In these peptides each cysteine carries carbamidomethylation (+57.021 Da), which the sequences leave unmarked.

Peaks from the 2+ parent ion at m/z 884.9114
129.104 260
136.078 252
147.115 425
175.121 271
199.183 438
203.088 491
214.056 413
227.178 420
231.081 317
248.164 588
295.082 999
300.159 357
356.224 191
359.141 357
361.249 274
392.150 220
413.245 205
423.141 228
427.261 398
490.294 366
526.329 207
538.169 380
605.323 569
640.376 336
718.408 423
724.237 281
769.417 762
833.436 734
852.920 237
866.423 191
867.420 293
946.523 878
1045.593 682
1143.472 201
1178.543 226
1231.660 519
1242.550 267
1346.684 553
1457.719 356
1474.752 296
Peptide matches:
#1 M[Oxidation]M[Oxidation]QDGEVLDIDEITK: almost certain
PTMs: oxidation on M1 and oxidation on M2
Elemental formula: C72H121N17O30S2
Calculated monoisotopic mass: 1767.7907 Da
Cleavages seen: 12 of 14
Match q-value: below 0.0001
Protein match: Septum site-determining protein MinD (minD, A0A2R8A131)
Protein positions: 179-193
Measured neutral mass: 1767.808 Da
Peak annotations: 147.115 y1; 248.164 y2; 361.249 y3; 490.294 y4; 605.323 y5; 718.408 y6; 833.436 y7; 946.523 y8; 1045.593 y9; 1231.660 y11; 1346.684 y12; 1474.752 y13; 295.082 b2; 423.141 b3; 538.169 b4; 724.237 b6; 129.104 y1-H2O; 1457.719 y13-NH3; 231.081 b2-CH4SO; 359.141 b3-CH4SO; 852.920 p-CH4SO^2

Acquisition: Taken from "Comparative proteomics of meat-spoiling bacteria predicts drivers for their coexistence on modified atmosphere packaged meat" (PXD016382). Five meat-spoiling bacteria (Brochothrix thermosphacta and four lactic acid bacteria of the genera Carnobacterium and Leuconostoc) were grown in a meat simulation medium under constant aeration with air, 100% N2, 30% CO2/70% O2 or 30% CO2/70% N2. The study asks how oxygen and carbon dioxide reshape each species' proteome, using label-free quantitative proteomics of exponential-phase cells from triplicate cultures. Sample conditions: material: bacterial cells; medium: meat simulation medium; time: exponential growth phase. The protein sample was treated with trypsin for digestion. How were the spectra acquired? On Q Exactive HF-X, using HCD.